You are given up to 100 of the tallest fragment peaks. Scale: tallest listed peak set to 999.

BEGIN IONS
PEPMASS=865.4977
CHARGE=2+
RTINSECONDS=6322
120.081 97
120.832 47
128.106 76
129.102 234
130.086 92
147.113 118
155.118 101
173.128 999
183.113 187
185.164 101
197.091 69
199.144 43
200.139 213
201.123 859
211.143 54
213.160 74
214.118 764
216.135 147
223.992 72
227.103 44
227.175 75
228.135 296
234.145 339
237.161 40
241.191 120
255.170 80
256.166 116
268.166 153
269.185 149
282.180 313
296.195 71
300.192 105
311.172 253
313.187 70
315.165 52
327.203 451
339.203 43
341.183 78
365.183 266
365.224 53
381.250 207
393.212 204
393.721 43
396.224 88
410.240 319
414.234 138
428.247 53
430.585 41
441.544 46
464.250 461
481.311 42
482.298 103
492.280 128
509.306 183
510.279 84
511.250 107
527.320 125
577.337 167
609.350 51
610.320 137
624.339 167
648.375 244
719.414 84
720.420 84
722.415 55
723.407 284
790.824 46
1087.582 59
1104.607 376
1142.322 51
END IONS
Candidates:
1. TVVNLVGNTLAAIVMSK 0.99
Modified residues: none
Precursor mass error: +0.0 ppm
Bonds covered: 12 of 16
Order taken from the database: T1-V2, G7-L10
Interpreted peaks: 129.102 (y1-H2O); 130.086 (y1-NH3); 147.113 (y1); 173.128 (a2); 183.113 (b2-H2O); 185.164 (internal LV-CO); 199.144 (internal VV); 200.139 (internal NL-CO); 201.123 (b2); 213.160 (internal LV); 214.118 (internal VN); 216.135 (y2-H2O); 228.135 (internal NL); 234.145 (y2); 256.166 (internal LAA); 282.180 (b3-H2O); 300.192 (b3); 313.187 (internal VVN); 327.203 (internal VNL); 365.183 (y3); 396.224 (b4-H2O); 414.234 (b4); 464.250 (y4); 509.306 (b5-H2O); 527.320 (b5); 577.337 (y5); 648.375 (y6); 719.414 (y7); 1087.582 (y11-NH3); 1104.607 (y11)

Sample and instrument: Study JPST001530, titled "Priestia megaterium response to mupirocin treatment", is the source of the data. Organism(s): Priestia megaterium NBRC 15308 = ATCC 14581. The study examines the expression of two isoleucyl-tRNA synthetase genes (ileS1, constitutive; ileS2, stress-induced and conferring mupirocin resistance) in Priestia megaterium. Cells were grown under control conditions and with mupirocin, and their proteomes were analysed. Digestion protease: trypsin. Instrument: Q Exactive.